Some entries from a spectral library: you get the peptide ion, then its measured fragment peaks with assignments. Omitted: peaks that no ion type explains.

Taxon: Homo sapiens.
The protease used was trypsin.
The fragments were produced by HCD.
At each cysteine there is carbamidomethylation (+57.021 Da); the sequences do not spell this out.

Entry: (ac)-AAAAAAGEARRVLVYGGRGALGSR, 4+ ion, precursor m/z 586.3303
<pre>
114.056: 43 b1,
158.093: 54 y1-NH3,
175.119: 206 y1,
185.092: 602 b2,
228.136: 45 a3,
256.129: 553 b3,
319.172: 73 y3,
327.167: 318 b4,
398.204: 163 b5,
432.259: 41 y4,
469.248: 55 b6,
519.779: 161 b11²⁺,
540.305: 218 y22⁴⁺,
540.556: 183 y22⁴⁺ isotope,
558.066: 459 y23⁴⁺,
558.319: 356 y23⁴⁺ isotope,
560.317: 370 y6,
563.338: 651 y16³⁺,
569.306: 82 b12²⁺,
581.825: 585 precursor-H2O⁴⁺,
582.077: 834 precursor-NH3⁴⁺,
582.326: 635 precursor-NH3⁴⁺ isotope,
582.572: 1000 precursor-NH3⁴⁺ 2nd isotope,
582.823: 821 precursor-NH3⁴⁺ 3rd isotope,
595.000: 282 b18³⁺,
625.354: 249 y18³⁺,
649.032: 229 y19³⁺,
652.870: 332 y13²⁺,
666.377: 60 b14-H2O²⁺,
672.710: 503 y20³⁺,
694.384: 70 b22³⁺,
696.392: 598 y21³⁺,
720.074: 280 y22³⁺,
723.398: 372 b23³⁺,
743.754: 62 y23³⁺,
781.434: 168 precursor³⁺,
911.988: 60 b19-NH3²⁺
</pre>
Probability correct: 99%